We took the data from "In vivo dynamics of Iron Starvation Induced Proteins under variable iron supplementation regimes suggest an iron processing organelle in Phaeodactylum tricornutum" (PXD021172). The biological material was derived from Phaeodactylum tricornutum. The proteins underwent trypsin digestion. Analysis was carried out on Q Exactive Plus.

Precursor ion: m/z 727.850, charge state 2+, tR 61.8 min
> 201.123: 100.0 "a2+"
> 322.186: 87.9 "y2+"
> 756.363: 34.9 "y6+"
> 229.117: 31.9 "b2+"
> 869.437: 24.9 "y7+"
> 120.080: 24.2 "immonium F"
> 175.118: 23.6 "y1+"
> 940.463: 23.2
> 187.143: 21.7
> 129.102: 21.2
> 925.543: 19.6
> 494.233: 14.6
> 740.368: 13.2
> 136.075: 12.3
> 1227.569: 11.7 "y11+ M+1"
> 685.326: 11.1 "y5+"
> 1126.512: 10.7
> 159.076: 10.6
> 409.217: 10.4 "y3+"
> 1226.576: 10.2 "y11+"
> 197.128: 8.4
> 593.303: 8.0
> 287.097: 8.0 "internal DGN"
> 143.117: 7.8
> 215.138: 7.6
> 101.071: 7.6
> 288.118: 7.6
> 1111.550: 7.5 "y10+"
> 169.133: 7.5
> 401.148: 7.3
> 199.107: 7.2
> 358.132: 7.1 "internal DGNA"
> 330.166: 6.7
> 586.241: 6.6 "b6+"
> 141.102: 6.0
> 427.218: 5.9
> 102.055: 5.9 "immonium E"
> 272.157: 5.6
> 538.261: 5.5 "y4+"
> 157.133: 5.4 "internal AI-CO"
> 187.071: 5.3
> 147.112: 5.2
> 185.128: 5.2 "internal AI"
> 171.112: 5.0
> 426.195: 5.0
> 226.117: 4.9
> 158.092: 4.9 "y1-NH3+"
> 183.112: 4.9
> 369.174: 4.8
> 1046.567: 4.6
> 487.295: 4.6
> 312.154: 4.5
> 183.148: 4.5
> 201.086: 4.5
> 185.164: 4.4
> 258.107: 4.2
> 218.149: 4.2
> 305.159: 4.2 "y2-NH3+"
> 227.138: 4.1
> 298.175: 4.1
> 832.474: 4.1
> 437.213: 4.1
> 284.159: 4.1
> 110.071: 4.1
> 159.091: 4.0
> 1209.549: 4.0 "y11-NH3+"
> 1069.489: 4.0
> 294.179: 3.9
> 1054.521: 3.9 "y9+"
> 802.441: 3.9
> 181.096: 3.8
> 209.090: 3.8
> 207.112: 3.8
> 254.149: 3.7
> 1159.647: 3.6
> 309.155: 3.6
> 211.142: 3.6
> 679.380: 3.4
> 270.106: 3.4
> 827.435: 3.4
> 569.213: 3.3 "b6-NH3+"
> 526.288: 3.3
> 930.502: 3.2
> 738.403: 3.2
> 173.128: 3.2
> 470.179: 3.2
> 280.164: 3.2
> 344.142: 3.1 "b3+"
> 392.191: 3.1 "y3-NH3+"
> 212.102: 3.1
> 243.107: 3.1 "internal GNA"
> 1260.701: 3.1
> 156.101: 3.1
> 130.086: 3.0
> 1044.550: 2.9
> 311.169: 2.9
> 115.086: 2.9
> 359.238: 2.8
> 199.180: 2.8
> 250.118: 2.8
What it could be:
1) DIDGNAIAFESFR 99%
Monoisotopic mass: 1453.6838 Da
Bond coverage: 10 of 12
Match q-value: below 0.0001
From protein: Glutathione peroxidase (PTTT1_LOCUS10267, A0A8J9T7X3)
Position in protein: 9-21
Taxon: Phaeodactylum tricornutum
Residues whose order the peaks leave open: D1-I2, N5-A6